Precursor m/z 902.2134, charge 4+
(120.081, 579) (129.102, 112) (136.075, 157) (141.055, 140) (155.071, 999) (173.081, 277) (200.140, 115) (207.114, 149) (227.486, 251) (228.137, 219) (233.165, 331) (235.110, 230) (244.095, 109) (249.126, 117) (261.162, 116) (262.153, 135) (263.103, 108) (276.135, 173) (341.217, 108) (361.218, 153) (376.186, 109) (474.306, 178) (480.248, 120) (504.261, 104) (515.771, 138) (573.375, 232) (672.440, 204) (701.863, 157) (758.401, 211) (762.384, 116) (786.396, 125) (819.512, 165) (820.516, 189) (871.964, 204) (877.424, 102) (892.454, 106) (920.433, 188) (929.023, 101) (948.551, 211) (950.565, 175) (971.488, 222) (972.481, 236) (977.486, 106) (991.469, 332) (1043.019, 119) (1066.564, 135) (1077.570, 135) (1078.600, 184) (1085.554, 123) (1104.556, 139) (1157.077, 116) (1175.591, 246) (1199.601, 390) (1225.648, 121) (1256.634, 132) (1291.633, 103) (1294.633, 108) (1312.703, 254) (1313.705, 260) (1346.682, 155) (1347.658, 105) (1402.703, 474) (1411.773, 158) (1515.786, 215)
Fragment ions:
120.081	Imm-F
129.102	y1-18
228.137	internal IGG
341.217	internal LNL
376.186	internal LDF
701.863	y13^2
758.401	y14^2
786.396	b7
871.964	y16^2
920.433	y7
971.488	b9
991.469	y8
1066.564	y19^2
1104.556	y9
1175.591	y10
1199.601	b11
1346.682	b12
1402.703	y13
1515.786	y14
Candidate sequences:
  KLDLNSDGQLDFQEFLNLIGGLAIAC(cam)HESFIK, 0.90
Modified residues: carbamidomethylation on C26 | Elemental formula: C162H253N41O50S | Calculated monoisotopic mass: 3604.8236 Da | Precursor mass error: +0.3 ppm | Matched intensity: 35% | Bond coverage: 12 of 31 | Protein match: Protein S100 (S100A11, A0ABI0NLF3) | Position in protein: 105-136 | Measured neutral mass: 3604.824 Da | Residues whose order the peaks leave open: K1-D7, G8-Q9, L10-D11, E14-L16, N17-L18, G20-L22, C26-K32

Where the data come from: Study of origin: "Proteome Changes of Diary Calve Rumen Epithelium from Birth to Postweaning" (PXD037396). Sampled organism(s): Bos taurus. Experimental condition: strain: Holstein; material: rumen epithelium. Protease: trypsin. Peptides were fragmented with HCD and the spectra were recorded on Q Exactive HF.